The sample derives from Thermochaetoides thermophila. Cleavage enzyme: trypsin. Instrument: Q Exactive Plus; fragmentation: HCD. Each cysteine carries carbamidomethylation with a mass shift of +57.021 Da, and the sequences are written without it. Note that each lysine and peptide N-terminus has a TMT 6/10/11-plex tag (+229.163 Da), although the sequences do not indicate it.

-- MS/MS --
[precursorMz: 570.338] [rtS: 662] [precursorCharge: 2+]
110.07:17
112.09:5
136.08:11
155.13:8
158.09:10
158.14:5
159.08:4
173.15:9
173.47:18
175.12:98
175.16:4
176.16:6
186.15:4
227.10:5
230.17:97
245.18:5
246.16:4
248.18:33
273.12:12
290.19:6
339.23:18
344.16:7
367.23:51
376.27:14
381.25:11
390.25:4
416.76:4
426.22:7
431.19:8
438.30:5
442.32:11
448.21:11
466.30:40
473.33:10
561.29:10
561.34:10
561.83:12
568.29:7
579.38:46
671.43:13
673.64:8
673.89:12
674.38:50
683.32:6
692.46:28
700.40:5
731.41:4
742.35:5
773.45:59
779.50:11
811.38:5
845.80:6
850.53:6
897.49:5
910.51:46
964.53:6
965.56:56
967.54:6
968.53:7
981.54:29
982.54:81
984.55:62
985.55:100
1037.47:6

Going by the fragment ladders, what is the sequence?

Precursor m/z 570.338, charge 2+, neutral mass 1138.661 Da.

y ladder (C-terminus first), start = water + proton (19.018):
y1 175.12: +156.10 = R
y(n) 448.21: +273.09 = an unresolved gap
y(n) 561.29: +113.08 = L/I
y(n) 674.38: +113.09 = L/I
y(n) 773.45: +99.07 = V
Final y -> MH+: 366.22 = H with the terminal +229.16

Reading the b ions from the N-terminus, with a proton (1.007) as the start:
b1 367.23: +366.22 = H with the terminal +229.16
b2 466.30: +99.07 = V
b3 579.38: +113.08 = L/I
b4 692.46: +113.08 = L/I
b5 779.50: +87.04 = S
b6 850.53: +71.03 = A
b7 965.56: +115.03 = D
Taking water and the last b ion from MH+ leaves 156.10 = R

Answer: the peptide is HVLISADR, with calculated mass 1138.666 Da. The masses do not tell L from I, so that choice is not read from the ladders.

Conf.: 99%
Annotation: y1 (175.12) | y4 (448.21) | y5 (561.29) | y6 (674.38) | y7 (773.45) | b1 (367.23) | b2 (466.30) | b3 (579.38) | b4 (692.46) | b5 (779.50) | b5²⁺ (390.25) | b6 (850.53) | b7 (965.56) | y1-NH3 (158.09) | y2-NH3 (273.12) | y3-NH3 (344.16) | y4-NH3 (431.19) | b5-H2O²⁺ (381.25) | b6-H2O²⁺ (416.76) | a1 (339.23) | a2 (438.30) | int SA (159.08) | imm(H) (110.07) | imm(R-NH3) (112.09) | whole tag (230.17)